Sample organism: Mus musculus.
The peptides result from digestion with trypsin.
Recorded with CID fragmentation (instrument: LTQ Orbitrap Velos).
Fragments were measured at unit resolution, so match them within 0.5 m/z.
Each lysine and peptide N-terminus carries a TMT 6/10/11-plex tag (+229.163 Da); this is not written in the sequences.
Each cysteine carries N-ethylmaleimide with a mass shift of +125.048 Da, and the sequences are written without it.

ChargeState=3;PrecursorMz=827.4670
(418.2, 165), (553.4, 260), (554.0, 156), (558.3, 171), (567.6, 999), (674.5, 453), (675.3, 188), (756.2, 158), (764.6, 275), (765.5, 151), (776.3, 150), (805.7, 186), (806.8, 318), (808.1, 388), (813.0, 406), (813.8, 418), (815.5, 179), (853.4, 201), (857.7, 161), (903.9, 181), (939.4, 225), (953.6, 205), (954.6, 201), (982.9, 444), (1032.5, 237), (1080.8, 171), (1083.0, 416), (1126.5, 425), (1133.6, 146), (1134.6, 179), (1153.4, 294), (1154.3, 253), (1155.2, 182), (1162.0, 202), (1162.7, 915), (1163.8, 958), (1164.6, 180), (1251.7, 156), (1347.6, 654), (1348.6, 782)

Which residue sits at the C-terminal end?
R, that is, arginine.

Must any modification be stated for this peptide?
The answer is no.

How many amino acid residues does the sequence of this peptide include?
19 amino acid residues.

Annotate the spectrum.
953.6 y8+ | 1347.6 y12+ | 674.5 y12++ | 853.4 y13++ +K | 903.9 y14++ +T | 982.9 y16++ +GT | 1032.5 y17++ +V | 1083.0 y18++ +T | 418.2 b2+ +ST | 776.3 b6+ | 1133.6 b7+ +K | 567.6 b7++ | 764.6 b11++ | 808.1 b12++ +S | 857.7 b13++ +V | 939.4 b14++ +Y | 1080.8 b17-H2O++ | 1153.4 y10+ or b18++

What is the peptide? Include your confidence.
STVGTTKPPAESVYTSLQR
Reliability: 0.99

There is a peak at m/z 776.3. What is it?
It is b6+ at m/z 776.3: the first 6 residues (STVGTT), charge 1+.

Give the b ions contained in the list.
b2, b6, b7, b11, b12, b13 and b14.

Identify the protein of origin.
NFAT activation molecule 1 (Nfam1, Q8R4V1), residues 202 to 220.

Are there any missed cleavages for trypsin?
None were missed.